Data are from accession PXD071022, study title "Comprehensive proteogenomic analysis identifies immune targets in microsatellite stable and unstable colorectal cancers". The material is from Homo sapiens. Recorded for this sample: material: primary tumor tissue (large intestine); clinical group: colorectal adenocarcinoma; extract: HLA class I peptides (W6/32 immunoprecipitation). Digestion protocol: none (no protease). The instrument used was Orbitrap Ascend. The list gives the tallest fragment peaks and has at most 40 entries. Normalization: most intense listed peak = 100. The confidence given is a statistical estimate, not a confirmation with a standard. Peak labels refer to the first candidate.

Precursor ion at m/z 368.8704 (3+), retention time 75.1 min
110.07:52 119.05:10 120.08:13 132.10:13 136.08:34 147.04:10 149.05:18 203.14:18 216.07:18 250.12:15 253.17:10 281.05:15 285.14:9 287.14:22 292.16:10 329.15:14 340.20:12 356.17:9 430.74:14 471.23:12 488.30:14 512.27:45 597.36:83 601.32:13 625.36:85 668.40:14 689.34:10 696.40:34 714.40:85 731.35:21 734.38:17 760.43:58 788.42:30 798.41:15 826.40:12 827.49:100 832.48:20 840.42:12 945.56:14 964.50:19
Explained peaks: 132.10 y1, 203.14 y2, 340.20 y3, 714.40 y6, 827.49 y7, 250.12 a2, 356.17 int(AFH), 488.30 int(LRAF), 512.27 int(RAFH), 110.07 imm. H, 120.08 imm. F, 136.08 imm. Y
Likeliest peptide: NYLRAFHAL, 99%
Elemental formula: C52H77N15O12 | Calculated mass: 1103.5876 Da | Precursor mass error: +1.6 ppm | Bonds covered: 5 of 8 | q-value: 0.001 | Protein match: BAR/IMD domain-containing adapter protein 2-like 2 (BAIAP2L2, Q6UXY1) | Location: 36-44 | Organism: Homo sapiens | Neutral mass: 1103.589 Da